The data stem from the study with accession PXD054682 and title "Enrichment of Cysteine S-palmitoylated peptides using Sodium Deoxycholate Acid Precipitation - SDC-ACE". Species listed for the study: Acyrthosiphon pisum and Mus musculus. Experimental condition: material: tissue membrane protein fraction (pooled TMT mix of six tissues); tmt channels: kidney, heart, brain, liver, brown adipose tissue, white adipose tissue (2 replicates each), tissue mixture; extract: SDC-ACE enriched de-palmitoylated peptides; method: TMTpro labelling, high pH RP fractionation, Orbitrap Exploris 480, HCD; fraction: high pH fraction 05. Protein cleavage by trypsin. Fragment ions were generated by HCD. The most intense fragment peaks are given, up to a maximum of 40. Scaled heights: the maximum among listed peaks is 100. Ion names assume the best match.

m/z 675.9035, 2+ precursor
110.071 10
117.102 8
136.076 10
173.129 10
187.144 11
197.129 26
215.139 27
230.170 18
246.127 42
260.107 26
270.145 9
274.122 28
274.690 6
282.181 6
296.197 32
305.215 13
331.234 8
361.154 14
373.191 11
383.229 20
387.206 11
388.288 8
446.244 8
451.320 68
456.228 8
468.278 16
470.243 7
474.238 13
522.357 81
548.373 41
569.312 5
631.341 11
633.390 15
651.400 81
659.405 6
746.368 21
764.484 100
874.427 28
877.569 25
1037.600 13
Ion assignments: {"451.320": "y1+", "522.357": "y2+", "651.400": "y3+", "764.484": "y4+", "877.569": "y5+", "1037.600": "y6+", "215.139": "b2+", "474.238": "b4+", "633.390": "y3-H2O+", "197.129": "b2-H2O+", "296.197": "b3-H2O+", "456.228": "b4-H2O+", "569.312": "b5-H2O+", "187.144": "a2+", "446.244": "a4+", "246.127": "C[Carbamidomethyl]I-CO internal", "260.107": "VC[Carbamidomethyl] internal", "274.122": "C[Carbamidomethyl]I internal", "361.154": "TVC[Carbamidomethyl] internal", "373.191": "VC[Carbamidomethyl]I internal", "387.206": "C[Carbamidomethyl]IL internal", "305.215": "whole tag"}
Putative IDs:
1. LTVC[Carbamidomethyl]ILEAK[TMTpro]	99%
Calculated monoisotopic mass: 1349.7913 Da
Mass error: +0.8 ppm
Explained intensity: 73%
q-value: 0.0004